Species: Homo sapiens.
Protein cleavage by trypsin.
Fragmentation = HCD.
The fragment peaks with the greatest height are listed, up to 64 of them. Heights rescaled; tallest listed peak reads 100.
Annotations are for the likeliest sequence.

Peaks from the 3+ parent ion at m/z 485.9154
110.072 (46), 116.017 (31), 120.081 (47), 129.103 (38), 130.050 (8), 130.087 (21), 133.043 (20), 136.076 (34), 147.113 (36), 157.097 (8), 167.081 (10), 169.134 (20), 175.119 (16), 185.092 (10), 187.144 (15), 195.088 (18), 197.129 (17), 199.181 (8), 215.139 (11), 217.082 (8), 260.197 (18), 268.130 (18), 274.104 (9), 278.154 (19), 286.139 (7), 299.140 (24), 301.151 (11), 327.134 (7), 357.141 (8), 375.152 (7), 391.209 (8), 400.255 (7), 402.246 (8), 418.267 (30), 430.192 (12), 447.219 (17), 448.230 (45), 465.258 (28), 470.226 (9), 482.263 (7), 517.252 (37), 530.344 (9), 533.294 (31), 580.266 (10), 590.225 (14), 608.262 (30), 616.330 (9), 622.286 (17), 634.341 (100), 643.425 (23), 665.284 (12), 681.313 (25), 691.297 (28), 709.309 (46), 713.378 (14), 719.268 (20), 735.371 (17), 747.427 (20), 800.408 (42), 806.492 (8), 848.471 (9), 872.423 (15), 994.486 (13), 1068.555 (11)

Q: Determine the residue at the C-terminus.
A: Lysine, K.

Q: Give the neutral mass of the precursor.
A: Evaluating 3 × (m/z − 1.00728) gives 1454.724 Da.

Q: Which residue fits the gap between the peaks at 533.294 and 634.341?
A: The two peaks differ by 101.047; this matches threonine (T), residue mass 101.048.

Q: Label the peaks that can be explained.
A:
y(1): 147.113
y(2): 260.197
y(4): 418.267
y(5): 533.294
y(6): 634.341
y(7): 747.427
y(8): 848.471
b(3): 391.209
b(4): 448.230
b(5): 608.262
b(6): 709.309
y(1)-H2O: 129.103
y(1)-NH3: 130.087
y(4)-H2O: 400.255
y(6)-H2O: 616.330
b(6)-H2O: 691.297
a(5): 580.266
a(6): 681.313
internal-TDG: 274.104
internal-TDGT: 375.152
F immonium: 120.081
C(cam) immonium: 133.043

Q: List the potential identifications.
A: RFSGC(+57.02)TLTDGTLK (99%)

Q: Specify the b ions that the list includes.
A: b3, b4, b5 and b6.

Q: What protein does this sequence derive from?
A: Vacuolar protein sorting-associated protein 53 homolog (VPS53, Q5VIR6), residues 361 to 373.

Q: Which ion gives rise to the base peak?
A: At m/z 634.341 the ion is y(6), which denotes the last 6 residues (TDGTLK), charge 1+.